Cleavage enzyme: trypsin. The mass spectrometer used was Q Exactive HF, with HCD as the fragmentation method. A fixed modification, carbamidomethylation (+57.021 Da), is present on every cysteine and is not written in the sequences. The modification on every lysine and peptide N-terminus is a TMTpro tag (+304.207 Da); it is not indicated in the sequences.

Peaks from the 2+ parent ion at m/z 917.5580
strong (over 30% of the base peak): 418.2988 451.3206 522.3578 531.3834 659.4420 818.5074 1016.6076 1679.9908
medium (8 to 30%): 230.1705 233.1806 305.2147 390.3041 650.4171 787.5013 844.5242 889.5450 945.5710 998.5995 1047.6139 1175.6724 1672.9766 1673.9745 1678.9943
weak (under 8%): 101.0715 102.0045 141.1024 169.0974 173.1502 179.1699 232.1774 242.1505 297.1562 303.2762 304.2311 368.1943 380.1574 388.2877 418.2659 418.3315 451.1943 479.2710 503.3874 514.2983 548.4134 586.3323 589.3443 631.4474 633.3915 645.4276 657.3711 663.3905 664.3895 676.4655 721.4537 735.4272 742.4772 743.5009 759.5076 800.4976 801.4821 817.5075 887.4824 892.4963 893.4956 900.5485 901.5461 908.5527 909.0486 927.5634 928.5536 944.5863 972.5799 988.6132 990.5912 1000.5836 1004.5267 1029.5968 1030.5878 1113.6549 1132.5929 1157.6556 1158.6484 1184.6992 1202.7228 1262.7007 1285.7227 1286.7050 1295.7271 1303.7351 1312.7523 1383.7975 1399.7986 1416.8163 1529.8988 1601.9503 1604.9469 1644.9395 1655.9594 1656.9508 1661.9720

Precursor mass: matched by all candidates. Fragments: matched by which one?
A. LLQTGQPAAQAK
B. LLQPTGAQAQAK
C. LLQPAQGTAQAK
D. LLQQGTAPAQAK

Option: D; peptide: LLQQGTAPAQAK.

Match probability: 0.99
Peak labels: 451.3206: y1 | 522.3578: y2 | 650.4171: y3 | 721.4537: y4 | 818.5074: y5 | 889.5450: y6 | 990.5912: y7 | 1047.6139: y8 | 1175.6724: y9 | 1303.7351: y10 | 1416.8163: y11 | 418.2988: b1 | 531.3834: b2 | 659.4420: b3 | 787.5013: b4 | 844.5242: b5 | 945.5710: b6 | 1016.6076: b7 | 1113.6549: b8 | 1184.6992: b9 | 1312.7523: b10 | 1383.7975: b11 | 633.3915: y3-NH3 | 801.4821: y5-NH3 | 972.5799: y7-H2O | 1029.5968: y8-H2O | 1030.5878: y8-NH3 | 1157.6556: y9-H2O | 1158.6484: y9-NH3 | 1285.7227: y10-H2O | 1286.7050: y10-NH3 | 1399.7986: y11-NH3 | 927.5634: b6-H2O | 998.5995: b7-H2O | 1295.7271: b10-NH3 | 390.3041: a1 | 503.3874: a2 | 631.4474: a3 | 759.5076: a4 | 988.6132: a7 | 908.5527: precursor-H2O++ | 909.0486: precursor-NH3++ | 141.1024: internal AP-CO | 169.0974: internal AP | 242.1505: internal LQ | 297.1562: internal PAQ | 368.1943: internal APAQ | 101.0715: Q immonium | 305.2147: intact tag